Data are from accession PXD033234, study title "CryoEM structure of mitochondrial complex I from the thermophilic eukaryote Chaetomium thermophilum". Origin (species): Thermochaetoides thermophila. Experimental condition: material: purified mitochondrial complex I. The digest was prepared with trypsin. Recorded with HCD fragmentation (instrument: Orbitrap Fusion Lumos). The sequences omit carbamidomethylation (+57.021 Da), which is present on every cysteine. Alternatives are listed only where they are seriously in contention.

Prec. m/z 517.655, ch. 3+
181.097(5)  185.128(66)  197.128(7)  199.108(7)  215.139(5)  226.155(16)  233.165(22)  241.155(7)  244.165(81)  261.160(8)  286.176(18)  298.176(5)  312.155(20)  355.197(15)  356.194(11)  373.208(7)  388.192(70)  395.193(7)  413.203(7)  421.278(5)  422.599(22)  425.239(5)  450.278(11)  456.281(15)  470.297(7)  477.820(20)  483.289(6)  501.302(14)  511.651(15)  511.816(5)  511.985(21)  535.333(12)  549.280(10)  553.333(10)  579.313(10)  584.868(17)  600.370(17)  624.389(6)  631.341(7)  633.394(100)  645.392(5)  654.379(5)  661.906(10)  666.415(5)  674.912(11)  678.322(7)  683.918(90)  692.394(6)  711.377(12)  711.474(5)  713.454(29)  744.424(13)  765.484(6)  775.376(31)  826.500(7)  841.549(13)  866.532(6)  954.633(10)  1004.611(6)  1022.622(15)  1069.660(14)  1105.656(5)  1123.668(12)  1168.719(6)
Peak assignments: 244.17 = y2 +PK; 373.21 = y3 +E; 501.30 = y4 +K; 600.37 = y5 +V; 713.45 = y6 +L; 841.55 = y7 +K; 421.28 = y7 2+; 954.63 = y8 +L; 477.82 = y8 2+; 1069.66 = y9 +D; 535.33 = y9 2+; 1168.72 = y10 +V; 584.87 = y10 2+; 633.39 = y11 2+ +P; 422.60 = y11 3+; 683.92 = y12 2+ +T; 456.28 = y12 3+; 185.13 = b2 +AL; 286.18 = b3 +T; 226.16 = y2-H2O; 355.20 = y3-H2O; 483.29 = y4-H2O; 624.39 = y11-H2O 2+; 674.91 = y12-H2O 2+; 579.31 = b6-H2O; 692.39 = b7-H2O; 645.39 = b12-H2O 2+; 511.65 = prec-H2O 3+; 181.10 = TP-H2O internal; 197.13 = PV internal; 199.11 = TP internal; 215.14 = LT internal; 298.18 = TPV internal; 312.16 = PVD internal; 413.20 = TPVD internal; 425.24 = PVDL internal; 470.30 = DLKL internal; 553.33 = PVDLK internal; 666.42 = PVDLKL internal; 511.99 = prec-H2O 3+ M+1
Matches: {"ALTPVDLKLVKEPK": "99%"}
PTMs: none | Formula: C72H127N17O20 | Calculated monoisotopic mass: 1549.9443 Da | Matched intensity: 72% | Source protein: Uncharacterized protein (CTHT_0060050, G0SEX6) | Protein positions: 114-127 | Species: Chaetomium thermophilum | Precursor neutral mass: 1549.943 Da | Stretches of unproven order: A1-L2, P13-K14